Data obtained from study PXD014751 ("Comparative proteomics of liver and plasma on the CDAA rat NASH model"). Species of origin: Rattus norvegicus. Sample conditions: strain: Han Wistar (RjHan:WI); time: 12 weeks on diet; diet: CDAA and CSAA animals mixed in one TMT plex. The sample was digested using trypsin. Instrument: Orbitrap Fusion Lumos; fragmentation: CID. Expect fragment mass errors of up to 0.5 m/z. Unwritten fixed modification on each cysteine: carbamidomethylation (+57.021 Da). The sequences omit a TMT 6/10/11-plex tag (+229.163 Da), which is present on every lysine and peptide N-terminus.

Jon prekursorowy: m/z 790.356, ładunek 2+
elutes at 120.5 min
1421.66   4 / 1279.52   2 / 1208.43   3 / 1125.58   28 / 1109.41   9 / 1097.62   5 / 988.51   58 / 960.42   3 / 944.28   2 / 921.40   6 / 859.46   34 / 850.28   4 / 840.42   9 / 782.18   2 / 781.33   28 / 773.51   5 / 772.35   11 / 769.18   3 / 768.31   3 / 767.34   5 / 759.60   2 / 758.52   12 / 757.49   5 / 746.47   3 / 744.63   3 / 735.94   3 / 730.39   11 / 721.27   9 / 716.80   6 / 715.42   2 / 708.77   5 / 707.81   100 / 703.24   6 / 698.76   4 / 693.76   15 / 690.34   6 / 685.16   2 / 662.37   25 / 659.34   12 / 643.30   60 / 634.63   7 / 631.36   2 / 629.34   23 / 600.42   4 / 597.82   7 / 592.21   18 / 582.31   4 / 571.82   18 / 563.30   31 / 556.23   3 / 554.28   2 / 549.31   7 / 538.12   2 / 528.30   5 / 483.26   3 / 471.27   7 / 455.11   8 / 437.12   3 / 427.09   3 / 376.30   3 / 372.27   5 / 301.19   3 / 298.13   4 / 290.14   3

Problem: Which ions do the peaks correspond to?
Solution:
m/z 707.81: b11++
m/z 643.30: b10++
m/z 988.51: b8+
m/z 859.46: b7+
m/z 563.30: b9++
m/z 781.33: precursor-H2O++
m/z 1125.58: b9+
m/z 592.21: y4+
m/z 659.34: b5+
m/z 730.39: b6+
m/z 1109.41: y9+
m/z 721.27: y5+
m/z 455.11: y3+
m/z 471.27: b3+
m/z 703.24: y5-H2O+
m/z 921.40: y7+
m/z 528.30: b4+
m/z 372.27: b2+
m/z 1097.62: a9+
m/z 850.28: y6+
m/z 1208.43: y10+
m/z 301.19: b1+
m/z 437.12: y3-H2O+
m/z 1279.52: y11+
m/z 631.36: a5+

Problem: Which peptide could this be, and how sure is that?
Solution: AAVGMAEEHCEF [near certain, 99%]

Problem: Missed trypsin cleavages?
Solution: Missed cleavages: none.